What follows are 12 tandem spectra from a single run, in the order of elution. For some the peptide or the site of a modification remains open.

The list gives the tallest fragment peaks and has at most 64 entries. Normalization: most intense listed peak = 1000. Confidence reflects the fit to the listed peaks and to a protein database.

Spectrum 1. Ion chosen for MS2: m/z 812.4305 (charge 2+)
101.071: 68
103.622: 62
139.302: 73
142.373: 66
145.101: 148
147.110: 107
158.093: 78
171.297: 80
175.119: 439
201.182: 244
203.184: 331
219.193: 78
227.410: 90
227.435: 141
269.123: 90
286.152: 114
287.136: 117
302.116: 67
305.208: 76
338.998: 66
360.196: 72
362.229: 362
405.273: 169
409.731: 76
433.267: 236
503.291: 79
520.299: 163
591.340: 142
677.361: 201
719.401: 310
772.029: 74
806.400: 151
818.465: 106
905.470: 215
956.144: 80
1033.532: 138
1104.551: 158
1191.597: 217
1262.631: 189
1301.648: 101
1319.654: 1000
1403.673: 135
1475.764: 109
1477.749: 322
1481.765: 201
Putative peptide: (itraq8)-GASAQVESSSLQR (99%)
Annotated peaks: 175.119: y1+, 503.291: y4+, 677.361: y6+, 806.400: y7+, 905.470: y8+, 1033.532: y9+, 1104.551: y10+, 1191.597: y11+, 1262.631: y12+, 362.229: b1+, 433.267: b2+, 520.299: b3+, 591.340: b4+, 719.401: b5+, 818.465: b6+, 158.093: y1-NH3+, 286.152: y2-NH3+, 405.273: a2+, 269.123: internal SAQ-H2O, 287.136: internal SAQ, 101.071: Imm-Q

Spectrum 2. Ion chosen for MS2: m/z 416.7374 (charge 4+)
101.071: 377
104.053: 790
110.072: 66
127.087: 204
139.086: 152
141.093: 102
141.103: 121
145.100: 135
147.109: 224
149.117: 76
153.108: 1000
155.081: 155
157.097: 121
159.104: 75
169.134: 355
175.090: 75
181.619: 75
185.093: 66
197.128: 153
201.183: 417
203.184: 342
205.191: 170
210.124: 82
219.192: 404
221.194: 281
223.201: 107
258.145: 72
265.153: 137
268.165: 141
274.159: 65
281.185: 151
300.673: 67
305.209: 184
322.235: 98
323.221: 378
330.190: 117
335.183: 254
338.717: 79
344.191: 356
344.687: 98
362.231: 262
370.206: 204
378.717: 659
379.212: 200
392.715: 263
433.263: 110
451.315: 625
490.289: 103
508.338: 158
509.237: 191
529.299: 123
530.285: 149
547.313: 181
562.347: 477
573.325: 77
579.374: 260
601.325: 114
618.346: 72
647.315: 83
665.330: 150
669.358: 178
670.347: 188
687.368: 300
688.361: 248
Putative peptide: (itraq8)-GQGAS(-h2o)PVAMQK(itraq8) (90%)
Annotated peaks: 451.315: y1+, 579.374: y2+, 362.231: b1+, 490.289: b2+, 547.313: b3+, 618.346: b4+, 687.368: b5+, 562.347: y2-NH3+, 529.299: b3-H2O+, 530.285: b3-NH3+, 601.325: b4-NH3+, 669.358: b5-H2O+, 670.347: b5-NH3+, 268.165: internal PVA, 101.071: Imm-Q, 104.053: Imm-M, 305.209: cleaved tag

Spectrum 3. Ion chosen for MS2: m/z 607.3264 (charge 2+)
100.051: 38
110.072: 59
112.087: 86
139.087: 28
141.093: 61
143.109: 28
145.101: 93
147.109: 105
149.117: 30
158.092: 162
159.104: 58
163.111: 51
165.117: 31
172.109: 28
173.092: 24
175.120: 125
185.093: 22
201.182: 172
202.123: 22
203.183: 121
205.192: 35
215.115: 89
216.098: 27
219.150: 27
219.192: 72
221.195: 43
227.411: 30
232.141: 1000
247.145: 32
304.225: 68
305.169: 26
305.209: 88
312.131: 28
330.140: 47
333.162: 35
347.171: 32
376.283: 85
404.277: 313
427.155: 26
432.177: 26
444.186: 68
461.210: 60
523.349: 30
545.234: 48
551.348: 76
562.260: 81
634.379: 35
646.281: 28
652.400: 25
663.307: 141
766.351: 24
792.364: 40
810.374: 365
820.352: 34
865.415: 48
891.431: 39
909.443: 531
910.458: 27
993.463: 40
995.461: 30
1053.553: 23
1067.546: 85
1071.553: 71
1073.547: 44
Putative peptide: (itraq8)-VFTTNN(deam)GR (99%)
Annotated peaks: 175.120: y1+, 232.141: y2+, 347.171: y3+, 461.210: y4+, 562.260: y5+, 663.307: y6+, 810.374: y7+, 404.277: b1+, 551.348: b2+, 652.400: b3+, 158.092: y1-NH3+, 215.115: y2-NH3+, 330.140: y3-NH3+, 444.186: y4-NH3+, 545.234: y5-NH3+, 646.281: y6-NH3+, 792.364: y7-H2O+, 634.379: b3-H2O+, 376.283: a1+, 523.349: a2+, 216.098: internal TN, 112.087: Imm-R-NH3

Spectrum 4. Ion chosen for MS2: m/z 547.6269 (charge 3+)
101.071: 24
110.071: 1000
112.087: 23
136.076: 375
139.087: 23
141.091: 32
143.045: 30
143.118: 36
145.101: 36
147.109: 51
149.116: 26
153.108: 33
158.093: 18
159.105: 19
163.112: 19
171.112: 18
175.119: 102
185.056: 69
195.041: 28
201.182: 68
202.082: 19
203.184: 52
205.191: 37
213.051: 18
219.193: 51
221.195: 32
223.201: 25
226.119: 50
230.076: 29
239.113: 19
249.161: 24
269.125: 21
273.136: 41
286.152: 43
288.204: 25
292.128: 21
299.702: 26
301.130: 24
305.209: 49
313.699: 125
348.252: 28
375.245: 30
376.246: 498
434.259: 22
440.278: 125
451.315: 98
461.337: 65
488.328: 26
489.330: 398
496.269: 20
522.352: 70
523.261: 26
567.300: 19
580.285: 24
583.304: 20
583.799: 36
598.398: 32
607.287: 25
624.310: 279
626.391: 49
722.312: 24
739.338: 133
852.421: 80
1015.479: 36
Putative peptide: (itraq8)-AIHYLN(deam)TGYQR (99%)
Annotated peaks: 175.119: y1+, 523.261: y4+, 624.310: y5+, 739.338: y6+, 852.421: y7+, 1015.479: y8+, 376.246: b1+, 489.330: b2+, 626.391: b3+, 313.699: b3++, 158.093: y1-NH3+, 286.152: y2-NH3+, 607.287: y5-NH3+, 722.312: y6-NH3+, 348.252: a1+, 461.337: a2+, 598.398: a3+, 273.136: internal HY-CO, 292.128: internal YQ, 301.130: internal HY, 101.071: Imm-Q, 110.071: Imm-H, 112.087: Imm-R-NH3, 136.076: Imm-Y

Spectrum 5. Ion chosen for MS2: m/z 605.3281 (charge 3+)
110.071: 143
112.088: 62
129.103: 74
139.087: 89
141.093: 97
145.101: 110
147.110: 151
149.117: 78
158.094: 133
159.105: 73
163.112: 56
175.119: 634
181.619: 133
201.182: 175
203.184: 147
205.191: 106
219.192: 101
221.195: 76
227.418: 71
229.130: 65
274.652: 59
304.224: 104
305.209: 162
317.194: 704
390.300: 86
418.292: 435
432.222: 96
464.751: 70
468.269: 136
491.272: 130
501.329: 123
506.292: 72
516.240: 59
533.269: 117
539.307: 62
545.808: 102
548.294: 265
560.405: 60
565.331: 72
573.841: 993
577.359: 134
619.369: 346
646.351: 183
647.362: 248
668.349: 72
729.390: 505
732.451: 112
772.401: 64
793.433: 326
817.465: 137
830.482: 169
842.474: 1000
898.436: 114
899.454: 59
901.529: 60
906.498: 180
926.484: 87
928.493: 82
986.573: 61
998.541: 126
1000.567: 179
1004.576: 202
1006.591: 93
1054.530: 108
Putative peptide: (itraq8)-E(cam)GVIGVTEEQVHR (90%)
Annotated peaks: 175.119: y1+, 539.307: y4+, 668.349: y5+, 898.436: y7+, 1054.530: y9+, 491.272: b1+, 548.294: b2+, 647.362: b3+, 817.465: b5+, 158.094: y1-NH3+, 619.369: a3+, 110.071: Imm-H, 112.088: Imm-R-NH3

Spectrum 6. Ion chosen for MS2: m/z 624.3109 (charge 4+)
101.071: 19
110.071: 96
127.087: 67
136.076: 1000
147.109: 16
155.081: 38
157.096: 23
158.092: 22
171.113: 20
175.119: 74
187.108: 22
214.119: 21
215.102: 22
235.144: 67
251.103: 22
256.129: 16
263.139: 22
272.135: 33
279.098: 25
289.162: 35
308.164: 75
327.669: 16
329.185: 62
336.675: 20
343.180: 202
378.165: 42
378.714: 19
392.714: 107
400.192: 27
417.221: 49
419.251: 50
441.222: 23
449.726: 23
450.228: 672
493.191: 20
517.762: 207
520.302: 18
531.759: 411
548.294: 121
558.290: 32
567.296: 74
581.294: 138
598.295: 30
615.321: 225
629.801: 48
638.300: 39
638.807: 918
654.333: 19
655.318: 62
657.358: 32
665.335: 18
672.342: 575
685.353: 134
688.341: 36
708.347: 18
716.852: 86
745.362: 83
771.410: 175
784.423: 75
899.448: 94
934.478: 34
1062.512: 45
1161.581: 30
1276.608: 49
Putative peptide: (itraq8)-NEHVDYVDVGGAYVGPTQNR (99%)
Annotated peaks: 175.119: y1+, 289.162: y2+, 417.221: y3+, 615.321: y5+, 308.164: y5++, 672.342: y6+, 336.675: y6++, 771.410: y7+, 934.478: y8+, 419.251: b1+, 548.294: b2+, 685.353: b3+, 343.180: b3++, 784.423: b4+, 392.714: b4++, 899.448: b5+, 450.228: b5++, 1062.512: b6+, 531.759: b6++, 1161.581: b7+, 581.294: b7++, 1276.608: b8+, 638.807: b8++, 688.341: b9++, 716.852: b10++, 745.362: b11++, 158.092: y1-NH3+, 272.135: y2-NH3+, 400.192: y3-NH3+, 598.295: y5-NH3+, 654.333: y6-H2O+, 655.318: y6-NH3+, 327.669: y6-H2O++, 441.222: b5-H2O++, 629.801: b8-H2O++, 708.347: b10-NH3++, 520.302: a2+, 657.358: a3+, 127.087: internal GP-CO, 155.081: internal GP, 157.096: internal VG, 187.108: internal VD-CO, 214.119: internal VGG, 215.102: internal VD, 235.144: internal YV-CO, 251.103: internal DY-CO, 256.129: internal GPT, 263.139: internal YV, 279.098: internal DY, 378.165: internal VDY, 493.191: internal DYVD, 101.071: Imm-Q, 110.071: Imm-H, 136.076: Imm-Y

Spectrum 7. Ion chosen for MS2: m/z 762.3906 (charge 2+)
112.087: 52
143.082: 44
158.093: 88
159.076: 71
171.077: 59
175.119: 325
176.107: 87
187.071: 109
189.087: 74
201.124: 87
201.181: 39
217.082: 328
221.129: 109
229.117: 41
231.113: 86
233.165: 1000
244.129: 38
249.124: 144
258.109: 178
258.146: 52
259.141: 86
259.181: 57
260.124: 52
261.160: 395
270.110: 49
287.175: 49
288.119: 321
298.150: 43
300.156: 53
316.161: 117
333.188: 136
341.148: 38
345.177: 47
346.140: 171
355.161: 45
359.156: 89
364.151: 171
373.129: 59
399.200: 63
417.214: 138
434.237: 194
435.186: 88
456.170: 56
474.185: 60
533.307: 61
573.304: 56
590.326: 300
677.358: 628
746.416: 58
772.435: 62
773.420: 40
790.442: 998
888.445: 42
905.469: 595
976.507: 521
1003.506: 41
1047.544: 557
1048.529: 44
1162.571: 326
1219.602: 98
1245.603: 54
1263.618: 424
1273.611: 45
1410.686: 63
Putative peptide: IFTDAADLSGVTGTR (99%)
Annotated peaks: 175.119: y1+, 333.188: y3+, 434.237: y4+, 533.307: y5+, 590.326: y6+, 677.358: y7+, 790.442: y8+, 905.469: y9+, 976.507: y10+, 1047.544: y11+, 1162.571: y12+, 1263.618: y13+, 1410.686: y14+, 261.160: b2+, 158.093: y1-NH3+, 259.141: y2-NH3+, 316.161: y3-NH3+, 417.214: y4-NH3+, 573.304: y6-NH3+, 772.435: y8-H2O+, 773.420: y8-NH3+, 888.445: y9-NH3+, 1245.603: y13-H2O+, 233.165: a2+, 143.082: internal AA, 159.076: internal TG, 187.071: internal DA, 189.087: internal TD-CO, 201.124: internal LS, 217.082: internal TD, 221.129: internal FT-CO, 229.117: internal DL, 231.113: internal FT-H2O, 244.129: internal SGV, 249.124: internal FT, 258.109: internal DAA, 258.146: internal LSG, 260.124: internal TGT, 270.110: internal TDA-H2O, 288.119: internal TDA, 300.156: internal ADL, 345.177: internal SGVT, 346.140: internal FTD-H2O, 359.156: internal TDAA, 364.151: internal FTD, 435.186: internal FTDA, 112.087: Imm-R-NH3

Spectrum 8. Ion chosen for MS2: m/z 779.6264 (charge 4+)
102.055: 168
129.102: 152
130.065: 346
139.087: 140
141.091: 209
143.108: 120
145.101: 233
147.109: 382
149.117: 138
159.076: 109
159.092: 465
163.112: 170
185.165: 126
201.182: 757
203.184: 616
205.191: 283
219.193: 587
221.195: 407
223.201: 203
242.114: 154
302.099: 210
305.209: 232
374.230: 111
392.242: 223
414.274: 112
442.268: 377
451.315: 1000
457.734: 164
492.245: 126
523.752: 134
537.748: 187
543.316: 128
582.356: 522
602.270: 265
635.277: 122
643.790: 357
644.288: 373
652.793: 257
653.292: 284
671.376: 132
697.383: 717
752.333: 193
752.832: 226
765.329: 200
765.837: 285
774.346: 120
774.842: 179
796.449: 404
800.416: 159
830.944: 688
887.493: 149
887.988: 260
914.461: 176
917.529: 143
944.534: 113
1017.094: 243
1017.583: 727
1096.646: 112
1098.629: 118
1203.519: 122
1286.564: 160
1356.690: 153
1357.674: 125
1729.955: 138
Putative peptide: (itraq8)-HTQENC(cam)ETWGVN(deam)GETGTLVDMK(itraq8) (85%); else (itraq8)-HTQENC(cam)ETWGVNGETGTLVDMK(itraq8) with an M+1 precursor (5%)
A deamidated peptide is hard to tell from a heavier isotope of the unmodified one.
Annotated peaks for the first candidate: 451.315: y1+, 582.356: y2+, 697.383: y3+, 796.449: y4+, 442.268: b1+, 543.316: b2+, 671.376: b3+, 800.416: b4+, 914.461: b5+, 457.734: b5++, 537.748: b6++, 1203.519: b7+, 602.270: b7++, 652.793: b8++, 774.346: b10++, 1286.564: b8-H2O+, 643.790: b8-H2O++, 644.288: b8-NH3++, 765.329: b10-H2O++, 765.837: b10-NH3++, 414.274: a1+, 302.099: internal N(deam)GE, 102.055: Imm-E, 159.092: Imm-W, 305.209: cleaved tag, 653.292: b8++ M+1, 774.842: b10++ M+1

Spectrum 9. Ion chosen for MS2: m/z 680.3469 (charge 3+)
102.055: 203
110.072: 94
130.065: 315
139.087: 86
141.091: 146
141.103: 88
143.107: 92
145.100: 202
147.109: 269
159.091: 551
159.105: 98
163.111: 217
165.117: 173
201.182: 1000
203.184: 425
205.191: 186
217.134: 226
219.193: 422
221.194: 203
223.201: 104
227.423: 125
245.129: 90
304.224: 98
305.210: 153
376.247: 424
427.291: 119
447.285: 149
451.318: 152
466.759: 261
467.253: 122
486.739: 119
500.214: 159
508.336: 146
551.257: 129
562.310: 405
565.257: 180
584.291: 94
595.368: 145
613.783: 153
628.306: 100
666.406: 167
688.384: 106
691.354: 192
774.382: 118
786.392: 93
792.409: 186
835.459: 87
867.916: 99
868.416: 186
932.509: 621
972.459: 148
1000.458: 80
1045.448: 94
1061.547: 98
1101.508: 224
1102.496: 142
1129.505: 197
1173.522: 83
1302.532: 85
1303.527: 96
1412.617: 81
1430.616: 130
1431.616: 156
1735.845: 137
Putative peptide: none found

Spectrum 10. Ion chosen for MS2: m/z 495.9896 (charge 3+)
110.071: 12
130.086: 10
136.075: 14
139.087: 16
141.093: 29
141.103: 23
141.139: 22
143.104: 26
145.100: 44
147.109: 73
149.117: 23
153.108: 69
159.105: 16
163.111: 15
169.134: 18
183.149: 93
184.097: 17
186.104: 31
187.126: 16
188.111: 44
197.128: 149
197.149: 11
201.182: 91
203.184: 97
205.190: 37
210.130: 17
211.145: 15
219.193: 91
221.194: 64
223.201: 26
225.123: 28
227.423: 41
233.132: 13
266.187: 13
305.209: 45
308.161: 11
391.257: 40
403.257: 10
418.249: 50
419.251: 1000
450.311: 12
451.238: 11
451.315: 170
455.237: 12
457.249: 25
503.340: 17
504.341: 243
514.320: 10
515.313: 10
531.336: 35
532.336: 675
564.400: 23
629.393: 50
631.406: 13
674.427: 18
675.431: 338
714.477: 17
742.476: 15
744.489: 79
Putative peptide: (itraq8)-NLILYLK(itraq8) with an M+1 precursor (85%)
Annotated peaks: 451.315: y1+, 564.400: y2+, 419.251: b1+, 532.336: b2+, 514.320: b2-H2O+, 515.313: b2-NH3+, 391.257: a1+, 504.341: a2+, 136.075: Imm-Y

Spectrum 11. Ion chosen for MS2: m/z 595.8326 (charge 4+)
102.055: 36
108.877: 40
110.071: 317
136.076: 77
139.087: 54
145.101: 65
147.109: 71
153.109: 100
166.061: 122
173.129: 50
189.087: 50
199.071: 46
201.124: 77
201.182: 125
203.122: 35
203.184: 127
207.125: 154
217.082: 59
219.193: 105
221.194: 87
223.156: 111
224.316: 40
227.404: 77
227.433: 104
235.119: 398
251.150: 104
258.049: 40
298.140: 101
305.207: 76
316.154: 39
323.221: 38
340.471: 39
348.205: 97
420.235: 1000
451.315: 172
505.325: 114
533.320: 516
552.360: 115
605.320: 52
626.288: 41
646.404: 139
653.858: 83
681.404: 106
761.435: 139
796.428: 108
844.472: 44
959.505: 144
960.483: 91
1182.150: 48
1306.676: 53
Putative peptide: (itraq8)-DLLDTVLPHLYN(deam)ETK(itraq8) (99%)
Annotated peaks: 451.315: y1+, 552.360: y2+, 681.404: y3+, 796.428: y4+, 959.505: y5+, 605.320: y7++, 1306.676: y8+, 653.858: y8++, 420.235: b1+, 533.320: b2+, 646.404: b3+, 761.435: b4+, 844.472: b5-H2O+, 505.325: a2+, 173.129: internal TV-CO, 189.087: internal DT-CO, 199.071: internal DT-H2O, 201.124: internal TV, 207.125: internal PH-CO, 217.082: internal DT, 235.119: internal PH, 251.150: internal HL, 626.288: internal PHLYN(deam), 102.055: Imm-E, 110.071: Imm-H, 136.076: Imm-Y

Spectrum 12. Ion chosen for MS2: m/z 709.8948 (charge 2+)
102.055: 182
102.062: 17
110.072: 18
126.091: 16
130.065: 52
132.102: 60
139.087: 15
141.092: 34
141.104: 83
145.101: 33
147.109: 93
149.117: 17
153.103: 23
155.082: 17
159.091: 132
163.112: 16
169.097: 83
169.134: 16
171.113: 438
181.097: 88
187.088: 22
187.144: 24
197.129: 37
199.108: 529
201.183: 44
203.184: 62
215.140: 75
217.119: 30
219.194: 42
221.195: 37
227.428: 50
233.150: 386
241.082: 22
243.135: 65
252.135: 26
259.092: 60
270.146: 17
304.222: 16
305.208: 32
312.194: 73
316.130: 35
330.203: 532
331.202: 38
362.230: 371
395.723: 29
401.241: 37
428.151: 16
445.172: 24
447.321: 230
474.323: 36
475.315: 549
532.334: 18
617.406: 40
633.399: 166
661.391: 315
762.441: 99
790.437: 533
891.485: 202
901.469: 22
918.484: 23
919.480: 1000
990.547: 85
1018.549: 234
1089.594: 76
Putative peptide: (itraq8)-GLWEEVAPTL (99%)
Annotated peaks: 132.102: y1+, 233.150: y2+, 330.203: y3+, 401.241: y4+, 362.230: b1+, 475.315: b2+, 661.391: b3+, 790.437: b4+, 919.480: b5+, 1018.549: b6+, 1089.594: b7+, 215.140: y2-H2O+, 312.194: y3-H2O+, 901.469: b5-H2O+, 447.321: a2+, 633.399: a3+, 762.441: a4+, 891.485: a5+, 169.097: internal AP, 171.113: internal VA, 181.097: internal PT-H2O, 199.108: internal PT, 241.082: internal EE-H2O, 252.135: internal APT-H2O, 259.092: internal EE, 270.146: internal APT, 316.130: internal WE, 445.172: internal WEE, 102.055: Imm-E, 159.091: Imm-W

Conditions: Sample from Capra hircus. Sample details: strain: Anhui white goat; material: ovary; itraq mix: prepubertal and pubertal ovaries. The proteins had been digested by trypsin. Acquisition instrument: Q Exactive HF.